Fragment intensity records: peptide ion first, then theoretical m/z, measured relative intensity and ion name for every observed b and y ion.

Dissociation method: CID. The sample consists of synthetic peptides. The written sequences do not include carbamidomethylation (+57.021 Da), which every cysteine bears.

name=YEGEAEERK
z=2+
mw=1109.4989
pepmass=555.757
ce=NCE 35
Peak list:
	281.153;0.011 <y4++>
	293.113;0.281 <b2>
	303.214;0.127 <y2>
	316.672;0.056 <y5++>
	350.135;0.049 <b3>
	409.704;0.568 <y7++>
	432.257;0.208 <y3>
	474.225;0.373 <y8++>
	479.177;0.124 <b4>
	561.299;0.078 <y4>
	632.336;0.396 <y5>
	679.257;0.033 <b6>
	761.379;0.092 <y6>
	808.300;0.085 <b7>
	818.400;1.000 <y7>
	947.443;0.052 <y8>
	964.401;0.066 <b8>
//

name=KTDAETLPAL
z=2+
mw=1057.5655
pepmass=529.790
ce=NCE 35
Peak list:
	203.139;0.018 <y2>
	230.150;0.002 <b2>
	300.192;0.627 <y3>
	323.656;0.001 <b6++>
	345.177;0.004 <b3>
	380.198;0.013 <b7++>
	413.276;0.065 <y4>
	416.214;0.050 <b4>
	428.724;0.115 <b8++>
	464.243;0.135 <b9++>
	514.324;0.040 <y5>
	545.257;0.065 <b5>
	643.366;0.015 <y6>
	646.304;0.054 <b6>
	714.403;0.005 <y7>
	759.388;1.000 <b7>
	829.430;0.003 <y8>
	856.441;0.024 <b8>
	927.478;0.225 <b9>
	930.478;0.014 <y9>
//

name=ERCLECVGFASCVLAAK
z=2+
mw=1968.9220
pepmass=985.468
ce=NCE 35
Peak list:
	286.151;0.016 <b2>
	289.187;0.070 <y3>
	402.271;0.220 <y4>
	410.223;0.039 <y8++>
	446.182;0.104 <b3>
	501.340;0.104 <y5>
	512.268;0.083 <y10++>
	559.266;0.207 <b4>
	576.252;0.078 <b9++>
	611.771;0.135 <b10++>
	655.287;0.183 <b11++>
	661.370;0.183 <y6>
	688.308;0.604 <b5>
	706.339;0.090 <y13++>
	735.302;0.189 <b12++>
	748.402;0.558 <y7>
	819.439;0.398 <y8>
	841.378;0.135 <b14++>
	842.896;0.090 <y15++>
	848.339;0.440 <b6>
	876.897;0.220 <b15++>
	912.416;0.586 <b16++>
	920.947;1.000 <y16++>
	947.407;0.855 <b7>
	966.508;0.349 <y9>
	1004.429;0.273 <b8>
	1023.529;0.667 <y10>
	1122.598;0.132 <y11>
	1151.497;0.409 <b9>
	1222.534;0.481 <b10>
	1282.628;0.415 <y12>
	1309.566;0.249 <b11>
	1411.671;0.071 <y13>
	1469.597;0.101 <b12>
	1524.755;0.030 <y14>
	1568.665;0.438 <b13>
	1681.750;0.457 <b14>
	1684.786;0.137 <y15>
	1752.787;0.479 <b15>
	1823.824;0.291 <b16>
	1840.887;0.019 <y16>
//

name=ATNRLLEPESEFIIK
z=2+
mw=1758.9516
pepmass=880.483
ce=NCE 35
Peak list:
	260.197;0.038 <y2>
	287.135;0.005 <b3>
	373.281;0.035 <y3>
	433.237;0.003 <y7++>
	443.236;0.098 <b4>
	448.253;0.004 <b8++>
	481.763;0.001 <y8++>
	512.775;0.012 <b9++>
	520.349;0.144 <y4>
	546.285;0.006 <y9++>
	556.291;0.064 <b10++>
	556.320;0.064 <b5>
	602.827;0.019 <y10++>
	620.812;0.119 <b11++>
	649.392;0.028 <y5>
	669.404;0.221 <b6>
	694.346;0.280 <b12++>
	736.424;0.160 <y6>
	737.419;0.076 <y12++>
	750.888;0.171 <b13++>
	794.441;0.025 <y13++>
	798.447;1.000 <b7>
	807.430;0.058 <b14++>
	844.965;0.025 <y14++>
	865.467;0.032 <y7>
	895.500;0.024 <b8>
	962.519;0.531 <y8>
	1024.542;0.189 <b9>
	1091.562;0.093 <y9>
	1111.574;0.035 <b10>
	1204.646;0.043 <y10>
	1240.617;0.338 <b11>
	1317.730;0.046 <y11>
	1387.685;0.280 <b12>
	1473.831;0.050 <y12>
	1500.769;0.369 <b13>
	1613.853;0.190 <b14>
//